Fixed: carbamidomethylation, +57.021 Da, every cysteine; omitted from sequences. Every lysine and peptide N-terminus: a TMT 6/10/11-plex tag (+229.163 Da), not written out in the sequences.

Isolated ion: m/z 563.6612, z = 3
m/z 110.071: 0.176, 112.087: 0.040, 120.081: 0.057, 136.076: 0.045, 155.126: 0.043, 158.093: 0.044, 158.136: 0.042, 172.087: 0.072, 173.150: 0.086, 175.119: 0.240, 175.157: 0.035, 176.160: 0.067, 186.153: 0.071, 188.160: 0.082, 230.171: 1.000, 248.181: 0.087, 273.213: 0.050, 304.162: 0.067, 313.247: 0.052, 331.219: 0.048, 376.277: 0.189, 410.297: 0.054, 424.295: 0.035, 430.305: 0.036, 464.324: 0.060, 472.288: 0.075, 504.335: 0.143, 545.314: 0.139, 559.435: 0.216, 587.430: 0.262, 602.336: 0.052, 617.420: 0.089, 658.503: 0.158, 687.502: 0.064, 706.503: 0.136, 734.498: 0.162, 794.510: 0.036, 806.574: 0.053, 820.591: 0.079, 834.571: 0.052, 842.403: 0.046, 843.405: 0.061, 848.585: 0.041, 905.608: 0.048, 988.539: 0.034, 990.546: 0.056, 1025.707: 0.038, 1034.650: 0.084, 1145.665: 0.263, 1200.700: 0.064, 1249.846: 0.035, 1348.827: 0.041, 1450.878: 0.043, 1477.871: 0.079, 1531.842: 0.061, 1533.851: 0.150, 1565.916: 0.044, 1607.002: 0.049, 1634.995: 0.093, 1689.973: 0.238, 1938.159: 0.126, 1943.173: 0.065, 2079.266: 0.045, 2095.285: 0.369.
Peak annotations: y1 (175.119) | y2 (304.162) | y8 (842.403) | b1 (587.430) | b2 (734.498) | b3++ (424.295) | y1-NH3 (158.093) | a1 (559.435) | a2 (706.503) | imm R-NH3 (112.087) | imm F (120.081) | tag ion (230.171)
Candidates:
1. KFLPGPGTEER (very likely)
Modifications: only the fixed ones | Chemical formula: C71[13C]8H127N17[15N]2O21 | Theoretical neutral mass: 1687.9663 Da | Error: -2.7 ppm | Share of listed intensity explained: 35% | Backbone bonds with an ion: 5 of 10 | Protein: Thiamine-triphosphatase (THTPA, Q9BU02) | Position in protein: 11-21 | Organism: Homo sapiens | Neutral mass: 1687.962 Da | Residues whose order the peaks leave open: P4-E9

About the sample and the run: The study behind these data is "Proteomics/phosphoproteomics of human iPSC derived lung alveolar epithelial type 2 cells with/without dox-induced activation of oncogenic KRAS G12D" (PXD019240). The biological source of the sample is Homo sapiens. The proteins were cleaved with trypsin. These spectra were measured on Q Exactive HF-X. Fragment peaks have been charge-reduced to 1+ wherever their charge could be determined.